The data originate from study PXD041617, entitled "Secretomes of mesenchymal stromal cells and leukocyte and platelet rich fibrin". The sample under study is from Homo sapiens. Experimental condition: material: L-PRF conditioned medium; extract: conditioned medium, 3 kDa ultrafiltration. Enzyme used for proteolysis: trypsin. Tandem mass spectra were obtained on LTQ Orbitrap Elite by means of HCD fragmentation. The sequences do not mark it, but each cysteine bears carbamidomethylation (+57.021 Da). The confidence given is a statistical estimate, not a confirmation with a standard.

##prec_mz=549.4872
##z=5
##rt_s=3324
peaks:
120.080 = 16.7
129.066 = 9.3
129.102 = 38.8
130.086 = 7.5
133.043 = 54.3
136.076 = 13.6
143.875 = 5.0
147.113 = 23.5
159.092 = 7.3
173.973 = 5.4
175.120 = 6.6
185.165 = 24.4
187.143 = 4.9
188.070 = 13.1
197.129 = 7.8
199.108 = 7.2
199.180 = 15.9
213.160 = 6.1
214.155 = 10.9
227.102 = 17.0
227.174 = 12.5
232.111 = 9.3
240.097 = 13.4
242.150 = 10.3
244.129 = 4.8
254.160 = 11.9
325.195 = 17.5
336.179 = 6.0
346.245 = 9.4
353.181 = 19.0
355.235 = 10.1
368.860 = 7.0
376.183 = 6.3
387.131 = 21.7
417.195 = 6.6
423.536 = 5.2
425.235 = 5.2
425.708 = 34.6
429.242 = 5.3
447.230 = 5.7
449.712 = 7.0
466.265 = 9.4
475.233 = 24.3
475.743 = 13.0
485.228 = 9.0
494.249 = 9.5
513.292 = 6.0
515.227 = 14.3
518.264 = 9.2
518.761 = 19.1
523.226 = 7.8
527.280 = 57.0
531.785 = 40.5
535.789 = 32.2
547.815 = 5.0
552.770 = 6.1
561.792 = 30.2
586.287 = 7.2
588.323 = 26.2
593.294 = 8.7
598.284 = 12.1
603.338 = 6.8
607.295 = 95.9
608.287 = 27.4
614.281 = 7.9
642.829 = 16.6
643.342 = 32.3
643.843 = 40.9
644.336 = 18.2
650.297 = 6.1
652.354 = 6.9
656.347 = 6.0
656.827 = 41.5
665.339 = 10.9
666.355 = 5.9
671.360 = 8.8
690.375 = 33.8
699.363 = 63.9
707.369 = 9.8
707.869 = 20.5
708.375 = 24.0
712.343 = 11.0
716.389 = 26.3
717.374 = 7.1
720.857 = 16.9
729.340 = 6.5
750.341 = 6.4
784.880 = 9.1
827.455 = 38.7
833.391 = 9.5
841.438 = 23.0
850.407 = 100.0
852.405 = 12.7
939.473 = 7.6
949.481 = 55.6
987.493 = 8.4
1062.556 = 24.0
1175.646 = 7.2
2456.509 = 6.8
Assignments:
m/z 147.113: y1 +K
m/z 346.245: y3 +AK
m/z 603.338: y5 +QE
m/z 690.375: y6 +S
m/z 850.407: y7 +C
m/z 425.708: y7^2+
m/z 949.481: y8 +V
m/z 1062.556: y9 +L
m/z 531.785: y9^2+
m/z 1175.646: y10 +L
m/z 588.323: y10^2+
m/z 652.354: y11^2+ +Q
m/z 716.389: y12^2+ +Q
m/z 254.160: b2 +RP
m/z 325.195: b3 +A
m/z 485.228: b4 +C
m/z 586.287: b5 +T
m/z 699.363: b6 +L
m/z 827.455: b7 +K
m/z 527.280: b9^2+ +PE
m/z 607.295: b10^2+ +C
m/z 656.827: b11^2+ +V
m/z 720.857: b12^2+ +Q
m/z 784.880: b13^2+ +Q
m/z 841.438: b14^2+ +L
m/z 129.102: y1-H2O
m/z 130.086: y1-NH3
m/z 833.391: y7-NH3
m/z 417.195: y7-NH3^2+
m/z 643.342: y11-H2O^2+
m/z 643.843: y11-NH3^2+
m/z 707.369: y12-H2O^2+
m/z 707.869: y12-NH3^2+
m/z 518.264: b9-H2O^2+
m/z 518.761: b9-NH3^2+
m/z 598.284: b10-H2O^2+
m/z 712.343: b12-NH3^2+
m/z 671.360: a6
m/z 185.165: internal LV-CO
m/z 199.108: internal PE-CO
m/z 199.180: internal LL-CO
m/z 213.160: internal LV
m/z 214.155: internal QL-CO
m/z 227.102: internal PE
m/z 227.174: internal LL
m/z 242.150: internal QL
m/z 355.235: internal QLL
m/z 387.131: internal PEC
m/z 515.227: internal KPEC
m/z 133.043: immonium C(cam)
m/z 708.375: y12-NH3^2+ 13C
Interpretation: RPACTLKPECVQQLLVCSQEAKK [confident, 99%]
Modifications: only the fixed ones
Theoretical neutral mass: 2742.3979 Da
Matched intensity: 72%
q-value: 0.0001
Protein: Cytidine deaminase (CDA, P32320)
Protein's organism: Homo sapiens
Precursor neutral mass: 2742.400 Da
Order not fixed by the main ion series: R1-P2, P8-E9, Q19-E20, A21-K22